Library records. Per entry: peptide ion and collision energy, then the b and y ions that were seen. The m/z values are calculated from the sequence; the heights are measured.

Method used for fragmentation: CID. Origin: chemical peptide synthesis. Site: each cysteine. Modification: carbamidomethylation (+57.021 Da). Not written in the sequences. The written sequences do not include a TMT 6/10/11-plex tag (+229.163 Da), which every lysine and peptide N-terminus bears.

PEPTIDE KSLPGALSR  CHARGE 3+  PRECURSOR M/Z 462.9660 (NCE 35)
131.579 2 y2^2+
175.119 14 y1
262.151 2 y2
294.218 12 b1^2+
300.677 8 y6^2+
337.734 59 b2^2+
375.235 7 y3
394.276 100 b3^2+
442.802 10 b4^2+
446.272 19 y4
471.313 17 b5^2+
503.294 10 y5
506.831 68 b6^2+
563.373 53 b7^2+
587.428 7 b1
600.346 95 y6
606.889 42 b8^2+
674.460 3 b2
713.430 5 y7
787.544 5 b3
800.462 8 y8

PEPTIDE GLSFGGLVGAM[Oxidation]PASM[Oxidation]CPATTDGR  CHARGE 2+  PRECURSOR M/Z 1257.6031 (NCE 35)
487.308 8 b3
634.376 15 b4
691.398 15 b5
717.353 31 y7
748.419 31 b6
861.503 62 b7
877.383 23 y8
960.572 100 b8
1017.593 31 b9
1024.419 8 y9
1088.630 62 b10
1111.451 15 y10
1182.488 15 y11
1235.666 54 b11
1279.541 38 y12
1403.755 8 b13
1426.576 31 y13
1490.787 54 b14
1554.635 23 y15
1637.823 8 b15
1653.703 8 y16
1797.854 8 b16

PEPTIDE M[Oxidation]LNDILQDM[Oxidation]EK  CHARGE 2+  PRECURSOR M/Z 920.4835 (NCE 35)
376.276 33 y1
652.354 100 y3
719.360 100 b4
1008.523 33 y6
1121.607 100 y7
1188.613 100 b8

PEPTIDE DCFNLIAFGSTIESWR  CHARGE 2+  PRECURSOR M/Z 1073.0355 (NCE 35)
345.197 18 b1
361.198 2 y2
448.230 28 y3
505.228 13 b2
541.767 2 y9^2+
577.273 10 y4
633.828 3 y11^2+
652.296 15 b3
690.357 10 y5
747.391 2 y13^2+
766.339 63 b4
791.405 11 y6
820.925 2 y14^2+
878.437 19 y7
879.423 100 b5
900.941 3 y15^2+
935.458 51 y8
992.507 94 b6
1063.544 21 b7
1082.526 28 y9
1153.564 97 y10
1210.613 26 b8
1266.648 45 y11
1267.634 55 b9
1354.666 7 b10
1379.732 20 y12
1455.714 7 b11
1493.775 18 y13
1568.798 2 b12
1640.843 9 y14
1697.841 13 b13
1784.873 6 b14
1800.874 13 y15
1970.952 7 b15

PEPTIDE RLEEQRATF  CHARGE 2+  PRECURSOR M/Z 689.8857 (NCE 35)
247.640 2 y4^2+
267.134 5 y2
311.669 1 y5^2+
338.171 1 y3
376.190 3 y6^2+
379.224 4 b4^2+
386.271 22 b1
440.712 4 y7^2+
443.253 6 b5^2+
494.272 4 y4
497.254 2 y8^2+
499.355 24 b2
521.304 58 b6^2+
556.822 21 b7^2+
607.346 100 b8^2+
622.331 80 y5
628.398 47 b3
751.373 30 y6
757.441 83 b4
880.416 8 y7
885.499 7 b5
993.500 37 y8
1041.600 1 b6

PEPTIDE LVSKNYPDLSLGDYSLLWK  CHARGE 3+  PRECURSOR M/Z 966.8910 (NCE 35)
343.254 4 b1
376.276 13 y1
442.323 4 b2
443.810 3 b4^2+
500.831 7 b5^2+
529.355 2 b3
562.355 29 y2
577.326 3 y7^2+
582.363 22 b6^2+
630.889 2 b7^2+
662.379 2 y9^2+
675.439 20 y3
688.403 100 b8^2+
705.895 2 y10^2+
744.945 18 b9^2+
762.437 1 y11^2+
788.523 39 y4
819.951 6 y12^2+
845.003 19 b11^2+
868.477 4 y13^2+
873.514 11 b12^2+
875.555 33 y5
886.613 4 b4
931.027 68 b13^2+
1000.656 5 b5
1012.559 11 b14^2+
1038.619 22 y6
1056.075 19 b15^2+
1112.617 19 b16^2+
1153.646 5 y7
1163.719 11 b6
1169.159 37 b17^2+
1185.659 3 y16^2+
1210.667 18 y8
1229.175 9 y17^2+
1260.772 1 b7
1262.199 7 b18^2+
1278.709 8 y18^2+
1323.751 6 y9
1375.799 2 b8
1410.783 8 y10
1488.883 1 b9
1523.867 15 y11
1575.915 1 b10
1735.947 6 y13
1899.010 1 y14